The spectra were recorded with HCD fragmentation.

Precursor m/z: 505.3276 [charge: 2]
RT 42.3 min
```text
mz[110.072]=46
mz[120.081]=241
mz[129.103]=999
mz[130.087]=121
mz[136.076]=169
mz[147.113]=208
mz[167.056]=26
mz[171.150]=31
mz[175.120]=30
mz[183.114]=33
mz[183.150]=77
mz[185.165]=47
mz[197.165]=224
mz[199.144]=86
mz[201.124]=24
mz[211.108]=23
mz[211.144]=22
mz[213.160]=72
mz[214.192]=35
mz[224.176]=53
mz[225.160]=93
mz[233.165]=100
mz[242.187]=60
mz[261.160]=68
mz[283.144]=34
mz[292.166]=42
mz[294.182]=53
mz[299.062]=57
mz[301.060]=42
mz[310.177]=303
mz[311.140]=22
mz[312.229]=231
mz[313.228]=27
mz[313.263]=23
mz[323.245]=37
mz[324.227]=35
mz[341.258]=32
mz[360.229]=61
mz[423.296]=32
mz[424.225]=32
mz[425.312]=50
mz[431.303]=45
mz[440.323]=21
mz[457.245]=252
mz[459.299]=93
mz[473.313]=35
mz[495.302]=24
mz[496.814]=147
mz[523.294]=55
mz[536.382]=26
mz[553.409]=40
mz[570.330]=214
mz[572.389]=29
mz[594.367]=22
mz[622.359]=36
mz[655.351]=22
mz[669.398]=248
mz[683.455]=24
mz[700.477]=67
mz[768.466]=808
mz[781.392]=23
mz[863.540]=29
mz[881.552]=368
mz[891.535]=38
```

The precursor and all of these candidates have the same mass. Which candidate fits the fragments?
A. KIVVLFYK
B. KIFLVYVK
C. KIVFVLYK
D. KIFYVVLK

A, that is, KIVVLFYK. The number of matched b and y ions is 13 for A, 5 for B, 9 for C and 5 for D.

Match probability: 99%
Fragment assignments: y1 +K 147.113 | y2 +Y 310.177 | y3 +F 457.245 | y4 +L 570.330 | y5 +V 669.398 | y6 +V 768.466 | y7 +I 881.552 | b2 +KI 242.187 | b3 +V 341.258 | b4 +V 440.323 | b5 +L 553.409 | b6 +F 700.477 | b7 +Y 863.540 | y1-H2O 129.103 | y1-NH3 130.087 | y2-H2O 292.166 | b2-H2O 224.176 | b2-NH3 225.160 | b3-H2O 323.245 | b3-NH3 324.227 | b4-NH3 423.296 | b5-NH3 536.382 | b6-NH3 683.455 | a2 214.192 | a3 313.263 | precursor-NH3^2 496.814 | internal-VV-CO 171.150 | internal-IV-CO 185.165 | internal-VV 199.144 | internal-IV 213.160 | internal-LF-CO 233.165 | internal-LF 261.160 | internal-FY-CO 283.144 | internal-FY 311.140 | internal-IVV 312.229 | internal-VLF 360.229 | internal-LFY 424.225 | internal-IVVL 425.312 | internal-VVLF 459.299 | internal-VLFY 523.294 | immonium F 120.081 | immonium Y 136.076